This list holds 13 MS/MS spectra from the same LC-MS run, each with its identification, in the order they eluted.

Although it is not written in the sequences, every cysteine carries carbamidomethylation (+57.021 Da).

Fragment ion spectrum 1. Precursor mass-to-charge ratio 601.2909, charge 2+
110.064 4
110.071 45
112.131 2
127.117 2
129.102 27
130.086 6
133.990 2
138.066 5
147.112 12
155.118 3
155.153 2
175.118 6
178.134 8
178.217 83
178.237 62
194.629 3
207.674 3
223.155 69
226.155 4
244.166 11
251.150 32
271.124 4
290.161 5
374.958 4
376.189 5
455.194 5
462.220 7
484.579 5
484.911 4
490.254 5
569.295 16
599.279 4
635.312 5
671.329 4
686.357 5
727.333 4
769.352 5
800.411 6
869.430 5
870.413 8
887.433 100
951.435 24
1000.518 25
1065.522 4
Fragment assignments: 110.071 is imm H | 175.118 is y1+ | 223.155 is a2+ | 251.150 is b2+ | 376.189 is y3+ | 569.295 is prec-CH4SO++ | 686.357 is y6-CH4SO+ | 727.333 is b6+ | 887.433 is y8-CH4SO+ | 951.435 is y8+ | 1000.518 is y9-CH4SO+
Suggested sequence: HISNQM(+15.99)VSNR (prob. 0.90)

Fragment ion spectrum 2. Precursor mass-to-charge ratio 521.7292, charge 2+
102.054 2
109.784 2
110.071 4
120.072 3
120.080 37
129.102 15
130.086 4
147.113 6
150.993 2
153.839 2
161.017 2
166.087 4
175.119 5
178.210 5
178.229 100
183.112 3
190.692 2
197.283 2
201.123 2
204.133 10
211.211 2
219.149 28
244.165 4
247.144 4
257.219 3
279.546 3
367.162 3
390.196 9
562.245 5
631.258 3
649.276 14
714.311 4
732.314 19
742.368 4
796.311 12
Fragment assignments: 102.054 is imm E | 120.080 is imm F | 129.102 is y1-H2O+ | 130.086 is y1-NH3+ | 147.113 is y1+ | 204.133 is y2+ | 219.149 is a2+ | 247.144 is b2+ | 390.196 is y4+ | 562.245 is y6+ | 649.276 is y7+ | 732.314 is y8-CH4SO+ | 796.311 is y8+
Suggested sequence: FVM(+15.99)SGDGEGK (prob. 0.99)

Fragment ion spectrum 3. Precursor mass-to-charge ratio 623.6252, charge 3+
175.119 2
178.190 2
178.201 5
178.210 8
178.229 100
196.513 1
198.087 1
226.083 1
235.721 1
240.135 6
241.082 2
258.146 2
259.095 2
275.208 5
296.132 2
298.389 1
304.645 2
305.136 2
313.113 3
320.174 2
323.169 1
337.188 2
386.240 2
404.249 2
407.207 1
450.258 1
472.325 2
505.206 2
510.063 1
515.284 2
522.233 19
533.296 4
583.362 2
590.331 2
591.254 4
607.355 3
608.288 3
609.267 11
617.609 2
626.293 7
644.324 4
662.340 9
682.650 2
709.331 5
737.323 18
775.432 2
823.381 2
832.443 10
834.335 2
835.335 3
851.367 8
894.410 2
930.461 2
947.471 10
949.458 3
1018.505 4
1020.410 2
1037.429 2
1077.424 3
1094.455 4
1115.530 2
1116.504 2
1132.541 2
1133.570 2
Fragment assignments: 241.082 is internal-EE-H2O | 258.146 is y4-H2O++ | 259.095 is internal-EE | 275.208 is y2+ | 296.132 is b5-H2O++ | 305.136 is b5++ | 320.174 is b2+ | 386.240 is y3-H2O+ | 404.249 is y3+ | 407.207 is b3+ | 505.206 is b4-NH3+ | 515.284 is y4-H2O+ | 522.233 is b4+ | 533.296 is y4+ | 591.254 is b5-H2O+ | 609.267 is b5+ | 644.324 is y5-H2O+ | 662.340 is y5+ | 709.331 is a6+ | 737.323 is b6+ | 775.432 is y6+ | 832.443 is y7+ | 834.335 is b7-NH3+ | 851.367 is b7+ | 947.471 is y8+ | 1018.505 is y9+ | 1020.410 is b9-NH3+ | 1037.429 is b9+ | 1077.424 is b10-NH3+ | 1094.455 is b10+ | 1115.530 is y10-NH3+ | 1132.541 is y10+
Suggested sequence: RYSDSQNADGIEEEKK (prob. 0.99)

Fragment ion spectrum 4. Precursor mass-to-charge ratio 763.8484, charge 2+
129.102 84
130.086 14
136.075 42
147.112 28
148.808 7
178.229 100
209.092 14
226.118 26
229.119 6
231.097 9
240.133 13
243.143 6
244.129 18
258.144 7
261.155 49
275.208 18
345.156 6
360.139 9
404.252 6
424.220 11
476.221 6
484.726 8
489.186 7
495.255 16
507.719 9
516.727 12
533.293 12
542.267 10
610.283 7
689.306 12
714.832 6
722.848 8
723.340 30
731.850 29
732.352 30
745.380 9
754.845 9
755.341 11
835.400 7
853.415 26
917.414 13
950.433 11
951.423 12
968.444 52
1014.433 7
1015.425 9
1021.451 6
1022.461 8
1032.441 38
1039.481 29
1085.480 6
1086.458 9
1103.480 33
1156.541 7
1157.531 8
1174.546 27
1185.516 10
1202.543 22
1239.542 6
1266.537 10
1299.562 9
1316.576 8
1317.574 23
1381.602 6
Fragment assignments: 129.102 is y1-H2O+ | 130.086 is y1-NH3+ | 136.075 is imm Y | 147.112 is y1+ | 243.143 is y2-H2O+ | 244.129 is y2-NH3+ | 261.155 is y2+ | 424.220 is y3+ | 495.255 is y4+ | 507.719 is b8-H2O++ | 516.727 is b8++ | 542.267 is b4+ | 610.283 is y5+ | 689.306 is b5+ | 731.850 is prec-CH4SO++ | 732.352 is prec-CH4SO++ isotope | 754.845 is prec-H2O++ | 755.341 is prec-NH3++ | 853.415 is b7-CH4SO+ | 917.414 is b7+ | 968.444 is b8-CH4SO+ | 1014.433 is b8-H2O+ | 1015.425 is b8-NH3+ | 1032.441 is b8+ | 1039.481 is b9-CH4SO+ | 1086.458 is b9-NH3+ | 1103.480 is b9+ | 1202.543 is b10-CH4SO+ | 1266.537 is b10+ | 1381.602 is y11-NH3+
Suggested sequence: QREQM(+15.99)LDDAYNK (prob. 0.99)

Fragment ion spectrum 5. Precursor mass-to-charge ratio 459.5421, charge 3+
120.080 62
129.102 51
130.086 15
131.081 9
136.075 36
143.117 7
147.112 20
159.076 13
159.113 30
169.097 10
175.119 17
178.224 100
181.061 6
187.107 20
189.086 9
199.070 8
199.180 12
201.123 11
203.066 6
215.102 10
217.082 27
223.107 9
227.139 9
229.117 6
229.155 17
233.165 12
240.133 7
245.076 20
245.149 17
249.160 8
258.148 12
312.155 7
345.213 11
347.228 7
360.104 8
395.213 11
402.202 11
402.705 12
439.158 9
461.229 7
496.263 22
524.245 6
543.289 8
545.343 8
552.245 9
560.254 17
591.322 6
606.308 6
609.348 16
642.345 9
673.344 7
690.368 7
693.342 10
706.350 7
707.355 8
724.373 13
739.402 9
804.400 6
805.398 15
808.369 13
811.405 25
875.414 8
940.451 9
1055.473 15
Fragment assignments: 131.081 is a2+ | 159.076 is b2+ | 175.119 is y1+ | 240.133 is b3-H2O+ | 258.148 is b3+ | 395.213 is y3-CH4SO+ | 496.263 is y4-CH4SO+ | 560.254 is y4+ | 609.348 is y5-CH4SO+ | 673.344 is y5+ | 724.373 is y6-CH4SO+ | 811.405 is y7-CH4SO+ | 875.414 is y7+ | 940.451 is y8-CH4SO+ | 1055.473 is b10+
Suggested sequence: ASVDESDLTHM(+15.99)R (prob. 0.90)

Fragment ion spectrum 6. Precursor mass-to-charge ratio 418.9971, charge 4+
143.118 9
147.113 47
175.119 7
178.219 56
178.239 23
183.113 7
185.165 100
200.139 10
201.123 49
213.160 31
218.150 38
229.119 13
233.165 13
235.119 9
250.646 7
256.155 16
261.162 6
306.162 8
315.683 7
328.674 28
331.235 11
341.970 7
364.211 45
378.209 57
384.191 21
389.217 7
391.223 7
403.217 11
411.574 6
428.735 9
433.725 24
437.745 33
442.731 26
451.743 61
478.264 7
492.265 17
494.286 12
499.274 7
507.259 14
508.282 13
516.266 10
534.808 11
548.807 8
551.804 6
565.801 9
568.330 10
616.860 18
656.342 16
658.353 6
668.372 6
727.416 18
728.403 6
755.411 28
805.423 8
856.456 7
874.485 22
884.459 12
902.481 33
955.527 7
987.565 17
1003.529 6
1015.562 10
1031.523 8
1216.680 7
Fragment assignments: 147.113 is y1+ | 185.165 is a2+ | 200.139 is y2-H2O+ | 201.123 is y2-NH3+ | 213.160 is b2+ | 218.150 is y2+ | 331.235 is y3+ | 391.223 is internal-PHR | 411.574 is y11+++ | 548.807 is b10++ | 568.330 is y10++ | 616.860 is y11++ | 656.342 is internal-PHRHAG
Suggested sequence: VIVEPHRHAGVFIAK (prob. 0.99)

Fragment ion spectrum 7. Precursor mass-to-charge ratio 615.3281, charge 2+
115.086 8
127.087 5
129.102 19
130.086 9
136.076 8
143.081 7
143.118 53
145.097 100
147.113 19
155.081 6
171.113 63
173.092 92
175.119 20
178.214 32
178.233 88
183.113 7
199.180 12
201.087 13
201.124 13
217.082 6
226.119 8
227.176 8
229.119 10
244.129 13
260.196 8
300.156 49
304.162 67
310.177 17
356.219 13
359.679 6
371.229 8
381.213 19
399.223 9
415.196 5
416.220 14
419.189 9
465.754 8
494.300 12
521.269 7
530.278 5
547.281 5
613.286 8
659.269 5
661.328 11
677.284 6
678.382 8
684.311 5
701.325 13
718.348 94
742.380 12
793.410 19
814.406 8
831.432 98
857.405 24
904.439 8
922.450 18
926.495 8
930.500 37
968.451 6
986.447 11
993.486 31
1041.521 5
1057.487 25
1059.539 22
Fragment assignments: 143.118 is a2+ | 171.113 is b2+ | 175.119 is y1+ | 201.124 is internal-EV-CO | 229.119 is internal-EV | 300.156 is b3+ | 304.162 is y2+ | 359.679 is y6++ | 371.229 is a4+ | 381.213 is b4-H2O+ | 399.223 is b4+ | 415.196 is internal-GNKD | 416.220 is y7++ | 419.189 is y3+ | 465.754 is y8++ | 494.300 is b5-H2O+ | 521.269 is y9-H2O++ | 530.278 is y9++ | 547.281 is y4+ | 661.328 is y5+ | 701.325 is y6-NH3+ | 718.348 is y6+ | 814.406 is y7-NH3+ | 831.432 is y7+ | 926.495 is b9+ | 930.500 is y8+ | 1059.539 is y9+
Suggested sequence: GLEVLGNKDER (prob. 0.99)
Likely interfering peptide: TAAEDTM(+15.99)LAYK, 2+, precursor 615.29. Ions: 147.113 is y1+ | 173.092 is b2+ | 244.129 is b3+ | 310.177 is y2+ | 742.380 is y6+ | 857.405 is y7+ | 986.447 is y8+ | 1057.487 is y9+

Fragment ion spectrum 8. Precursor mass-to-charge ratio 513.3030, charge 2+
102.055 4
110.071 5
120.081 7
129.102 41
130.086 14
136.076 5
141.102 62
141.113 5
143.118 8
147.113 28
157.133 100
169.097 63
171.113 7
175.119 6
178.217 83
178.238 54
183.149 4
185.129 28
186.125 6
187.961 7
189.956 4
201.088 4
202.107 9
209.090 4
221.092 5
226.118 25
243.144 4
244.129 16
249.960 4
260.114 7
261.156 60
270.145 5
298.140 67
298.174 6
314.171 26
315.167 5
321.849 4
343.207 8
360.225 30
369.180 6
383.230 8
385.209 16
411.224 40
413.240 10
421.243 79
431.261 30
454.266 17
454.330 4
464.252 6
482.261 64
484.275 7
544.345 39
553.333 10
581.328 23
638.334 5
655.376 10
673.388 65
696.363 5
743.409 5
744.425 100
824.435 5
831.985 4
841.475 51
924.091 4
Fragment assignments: 102.055 is imm E | 129.102 is y1-H2O+ | 130.086 is y1-NH3+ | 141.102 is internal-PA-CO | 143.118 is internal-AV-CO | 147.113 is y1+ | 157.133 is a2+ | 169.097 is internal-PA | 171.113 is internal-AV | 185.129 is b2+ | 201.088 is internal-AE | 243.144 is y2-H2O+ | 244.129 is y2-NH3+ | 261.156 is y2+ | 298.140 is internal-PAE | 314.171 is internal-AEL | 360.225 is y3+ | 385.209 is internal-AELA | 411.224 is internal-LPAE | 413.240 is internal-ELAV | 421.243 is y8++ | 431.261 is y4+ | 454.266 is a5+ | 464.252 is b5-H2O+ | 482.261 is b5+ | 544.345 is y5+ | 581.328 is internal-PAELAV | 655.376 is y6-H2O+ | 673.388 is y6+ | 744.425 is y7+ | 841.475 is y8+
Suggested sequence: ALPAELAVNK (prob. 0.99)

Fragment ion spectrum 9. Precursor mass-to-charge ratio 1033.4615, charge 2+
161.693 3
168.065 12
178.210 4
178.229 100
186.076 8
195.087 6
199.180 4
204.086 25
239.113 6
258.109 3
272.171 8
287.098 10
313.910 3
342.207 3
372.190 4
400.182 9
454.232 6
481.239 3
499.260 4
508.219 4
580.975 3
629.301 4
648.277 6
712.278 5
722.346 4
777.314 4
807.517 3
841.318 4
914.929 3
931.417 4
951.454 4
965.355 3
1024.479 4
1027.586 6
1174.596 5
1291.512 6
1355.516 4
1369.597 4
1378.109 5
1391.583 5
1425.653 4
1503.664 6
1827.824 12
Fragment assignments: 287.098 is b3+ | 372.190 is a4+ | 400.182 is b4+ | 481.239 is b5-H2O+ | 508.219 is y4+ | 648.277 is y6-CH4SO+ | 712.278 is y6+ | 841.318 is y7+ | 1355.516 is y11+
Suggested sequence: GDNLVLVEQQEEGM(+15.99)CNSK (prob. 0.90)

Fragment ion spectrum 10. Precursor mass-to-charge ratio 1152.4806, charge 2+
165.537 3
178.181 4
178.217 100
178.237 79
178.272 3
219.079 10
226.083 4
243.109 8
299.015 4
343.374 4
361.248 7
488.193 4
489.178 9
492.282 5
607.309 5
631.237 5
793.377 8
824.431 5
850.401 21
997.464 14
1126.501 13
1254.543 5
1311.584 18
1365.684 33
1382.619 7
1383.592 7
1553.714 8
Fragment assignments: 219.079 is a2+ | 243.109 is internal-GNA | 361.248 is y3+ | 489.178 is b4+ | 492.282 is y4+ | 607.309 is y5+ | 793.377 is y7+ | 850.401 is y8+ | 997.464 is y9+ | 1126.501 is y10+ | 1254.543 is y11+ | 1311.584 is y12+ | 1382.619 is y13+ | 1553.714 is y15+
Suggested sequence: DMQNFDGNAGQEFGGEDMTIK (prob. 0.99)

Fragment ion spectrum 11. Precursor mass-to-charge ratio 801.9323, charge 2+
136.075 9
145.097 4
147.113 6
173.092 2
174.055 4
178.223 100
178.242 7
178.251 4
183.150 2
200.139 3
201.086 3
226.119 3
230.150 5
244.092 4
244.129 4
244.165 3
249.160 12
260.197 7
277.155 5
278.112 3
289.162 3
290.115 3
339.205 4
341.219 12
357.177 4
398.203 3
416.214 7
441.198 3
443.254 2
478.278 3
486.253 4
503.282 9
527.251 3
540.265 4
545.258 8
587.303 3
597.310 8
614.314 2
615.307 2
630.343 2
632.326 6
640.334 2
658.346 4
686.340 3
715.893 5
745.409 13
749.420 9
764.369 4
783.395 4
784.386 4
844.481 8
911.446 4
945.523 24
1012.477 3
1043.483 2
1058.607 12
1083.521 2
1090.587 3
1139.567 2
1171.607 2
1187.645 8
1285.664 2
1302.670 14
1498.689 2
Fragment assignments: 145.097 is a2+ | 147.113 is y1+ | 173.092 is b2+ | 260.197 is y2+ | 357.177 is internal-LEN | 398.203 is b4-H2O+ | 416.214 is b4+ | 486.253 is y4-NH3+ | 503.282 is y4+ | 527.251 is b5-H2O+ | 545.258 is b5+ | 614.314 is y5-H2O+ | 615.307 is y5-NH3+ | 630.343 is a6+ | 632.326 is y5+ | 640.334 is b6-H2O+ | 658.346 is b6+ | 715.893 is y12++ | 745.409 is y6+ | 844.481 is y7+ | 945.523 is y8+ | 1058.607 is y9+ | 1187.645 is y10+ | 1285.664 is y11-NH3+ | 1302.670 is y11+
Suggested sequence: ATKDEITVLENELK (prob. 0.99)
Likely interfering peptide: EAVYNLQWPPNGGR, 2+, precursor 800.90. Ions: 201.086 is b2+ | 289.162 is y3+ | 597.310 is y6+ | 783.395 is y7+ | 911.446 is y8+

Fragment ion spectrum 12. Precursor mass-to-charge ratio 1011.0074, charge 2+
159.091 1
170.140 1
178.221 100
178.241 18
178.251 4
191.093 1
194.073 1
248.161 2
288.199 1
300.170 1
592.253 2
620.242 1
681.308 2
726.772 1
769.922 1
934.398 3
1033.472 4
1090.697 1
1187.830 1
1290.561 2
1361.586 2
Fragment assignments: 159.091 is imm W | 248.161 is y2+ | 620.242 is b6+ | 681.308 is b13++ | 769.922 is y13++ | 934.398 is b9+ | 1033.472 is b10+ | 1290.561 is b12+
Suggested sequence: (-17.03)-QNEAGHSNLVEQAILWTK (prob. 0.90)

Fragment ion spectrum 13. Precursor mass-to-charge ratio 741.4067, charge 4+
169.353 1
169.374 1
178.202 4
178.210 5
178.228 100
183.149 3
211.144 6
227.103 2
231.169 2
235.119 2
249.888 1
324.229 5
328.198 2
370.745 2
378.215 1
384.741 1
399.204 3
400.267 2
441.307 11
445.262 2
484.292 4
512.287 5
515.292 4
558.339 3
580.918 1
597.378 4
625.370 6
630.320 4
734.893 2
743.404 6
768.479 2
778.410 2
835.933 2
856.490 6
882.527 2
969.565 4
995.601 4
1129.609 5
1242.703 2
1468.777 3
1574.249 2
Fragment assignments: 183.149 is a2+ | 211.144 is b2+ | 324.229 is b3+ | 328.198 is b6++ | 384.741 is b7++ | 400.267 is y3+ | 515.292 is y4+ | 558.339 is b5+ | 630.320 is y5+ | 734.893 is y12++ | 743.404 is y6+ | 768.479 is b7+ | 778.410 is y13++ | 835.933 is y14++ | 856.490 is y7+ | 969.565 is y8+ | 995.601 is b9+ | 1129.609 is y9+ | 1242.703 is y10+ | 1468.777 is y12+
Suggested sequence: IPLPHPLINPTVDSPEICLIIDDRPK (prob. 0.99)

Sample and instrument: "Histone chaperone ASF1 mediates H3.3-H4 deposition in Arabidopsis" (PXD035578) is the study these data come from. Sample from Arabidopsis thaliana. Conditions of this sample: strain: Col-0; method: IP-MS, 140 min gradient, Orbitrap. Proteolytic enzyme: trypsin. Fragmentation was carried out by HCD.